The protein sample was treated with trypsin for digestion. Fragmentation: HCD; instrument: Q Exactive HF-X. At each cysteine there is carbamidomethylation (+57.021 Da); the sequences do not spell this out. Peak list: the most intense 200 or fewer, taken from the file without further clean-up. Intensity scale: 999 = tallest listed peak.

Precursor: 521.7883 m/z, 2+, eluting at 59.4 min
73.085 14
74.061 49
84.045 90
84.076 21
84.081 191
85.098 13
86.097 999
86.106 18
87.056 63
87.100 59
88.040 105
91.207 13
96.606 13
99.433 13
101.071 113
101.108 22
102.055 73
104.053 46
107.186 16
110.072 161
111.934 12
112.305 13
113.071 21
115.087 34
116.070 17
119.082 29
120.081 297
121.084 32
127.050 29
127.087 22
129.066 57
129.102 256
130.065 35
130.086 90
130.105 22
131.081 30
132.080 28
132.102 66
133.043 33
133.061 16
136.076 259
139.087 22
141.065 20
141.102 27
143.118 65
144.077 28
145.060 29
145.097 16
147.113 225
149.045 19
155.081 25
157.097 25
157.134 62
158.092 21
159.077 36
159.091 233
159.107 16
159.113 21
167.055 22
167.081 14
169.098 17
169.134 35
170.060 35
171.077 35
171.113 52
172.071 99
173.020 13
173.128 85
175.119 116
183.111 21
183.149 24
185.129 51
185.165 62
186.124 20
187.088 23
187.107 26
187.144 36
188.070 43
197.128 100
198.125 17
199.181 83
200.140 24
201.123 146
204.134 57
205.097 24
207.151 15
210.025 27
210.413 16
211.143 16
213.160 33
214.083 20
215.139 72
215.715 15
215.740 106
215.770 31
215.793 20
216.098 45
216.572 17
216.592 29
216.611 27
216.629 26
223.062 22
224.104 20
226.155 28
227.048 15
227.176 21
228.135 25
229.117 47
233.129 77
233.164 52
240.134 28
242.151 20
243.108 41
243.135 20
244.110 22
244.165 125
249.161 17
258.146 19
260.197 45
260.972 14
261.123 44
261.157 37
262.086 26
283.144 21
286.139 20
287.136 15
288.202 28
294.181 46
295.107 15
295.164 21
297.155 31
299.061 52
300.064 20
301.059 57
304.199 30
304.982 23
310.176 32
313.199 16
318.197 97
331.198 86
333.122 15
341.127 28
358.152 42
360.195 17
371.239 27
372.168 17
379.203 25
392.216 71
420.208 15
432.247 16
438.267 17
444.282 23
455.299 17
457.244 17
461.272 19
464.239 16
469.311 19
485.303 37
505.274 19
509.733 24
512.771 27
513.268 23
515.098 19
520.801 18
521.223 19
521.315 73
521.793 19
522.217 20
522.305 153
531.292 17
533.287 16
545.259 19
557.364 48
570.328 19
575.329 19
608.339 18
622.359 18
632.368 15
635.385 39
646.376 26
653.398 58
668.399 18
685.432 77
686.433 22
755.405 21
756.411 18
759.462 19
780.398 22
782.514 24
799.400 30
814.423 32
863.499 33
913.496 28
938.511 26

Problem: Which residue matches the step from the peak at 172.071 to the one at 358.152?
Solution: A residue mass of 186.079, that of tryptophan (W), matches the observed gap of 186.081.

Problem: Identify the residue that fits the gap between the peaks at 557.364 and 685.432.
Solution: That is a gap of 128.068, so it matches glutamine (Q) (residue mass 128.059).

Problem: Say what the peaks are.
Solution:
- imm(Q-NH3), 84.045
- imm(K-NH3), 84.081
- imm(L/I), 86.097
- a1, 87.056
- imm(L/I) M+1, 87.100
- imm(Q), 101.071
- imm(K), 101.108
- y1-H2O, 129.102
- y1-NH3, 130.086
- y1-H2O M+1, 130.105
- a2, 144.077
- y1, 147.113
- imm(W), 159.091
- b2, 172.071
- y2-H2O, 226.155
- y2, 244.165
- y3, 331.198
- b3-NH3, 341.127
- b3, 358.152
- internal GWQ, 372.168
- y4, 444.282
- y5, 557.364
- y6-NH3, 668.399
- y6, 685.432
- y6 M+1, 686.433
- b7, 799.400

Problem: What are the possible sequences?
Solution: NGWQIISPK
Certainty: 98%
Other possibilities: -

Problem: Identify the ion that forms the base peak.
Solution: The identity of the m/z 86.097 peak is imm(L/I): the immonium ion of leucine or isoleucine.

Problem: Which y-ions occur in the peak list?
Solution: y1, y2, y3, y4, y5 and y6.